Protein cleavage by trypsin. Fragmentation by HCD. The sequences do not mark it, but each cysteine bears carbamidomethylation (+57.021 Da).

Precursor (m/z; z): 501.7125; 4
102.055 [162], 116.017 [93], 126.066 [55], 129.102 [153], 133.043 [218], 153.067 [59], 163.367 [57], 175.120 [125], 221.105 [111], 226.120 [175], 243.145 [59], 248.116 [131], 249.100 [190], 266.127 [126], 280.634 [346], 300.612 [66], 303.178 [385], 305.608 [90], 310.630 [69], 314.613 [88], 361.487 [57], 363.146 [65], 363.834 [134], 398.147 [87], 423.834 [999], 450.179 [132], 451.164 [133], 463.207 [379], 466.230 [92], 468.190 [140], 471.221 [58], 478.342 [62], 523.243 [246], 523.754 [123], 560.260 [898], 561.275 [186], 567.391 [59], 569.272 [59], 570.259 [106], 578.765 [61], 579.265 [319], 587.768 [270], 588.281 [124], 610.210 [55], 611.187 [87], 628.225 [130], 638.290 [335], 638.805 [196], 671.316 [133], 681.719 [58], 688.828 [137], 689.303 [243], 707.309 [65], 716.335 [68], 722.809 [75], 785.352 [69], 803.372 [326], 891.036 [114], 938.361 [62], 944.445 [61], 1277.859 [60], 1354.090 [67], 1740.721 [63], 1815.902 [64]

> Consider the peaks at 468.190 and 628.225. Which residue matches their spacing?
The gap comes to 160.035. The residue that fits is cysteine (C) with carbamidomethylation, residue mass 160.031.

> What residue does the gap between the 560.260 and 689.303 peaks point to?
The interval measures 129.043 and matches glutamate (E), residue mass 129.043.

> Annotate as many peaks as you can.
175.120: y1, 303.178: y3, 463.207: y4, 560.260: y5, 280.634: y5^2+, 689.303: y6, 466.230: y8^2+, 523.243: y9^2+, 587.768: y10^2+, 638.290: y11^2+, 688.828: y12^2+, 266.127: b2, 468.190: b4, 628.225: b5, 314.613: b5^2+, 578.765: y10-H2O^2+, 579.265: y10-NH3^2+, 248.116: b2-H2O, 249.100: b2-NH3, 363.146: b3-H2O, 450.179: b4-H2O, 451.164: b4-NH3, 610.210: b5-H2O, 611.187: b5-NH3, 305.608: b5-H2O^2+, 243.145: NK internal, 102.055: Imm-E, 133.043: Imm-C(cam)

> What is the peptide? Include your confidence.
QHN[Deamidated]SCTTENKNEPCGAR
Probability: 98%

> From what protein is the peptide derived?
Integrin alpha-1 (ITGA1, P56199), residues 554 to 570.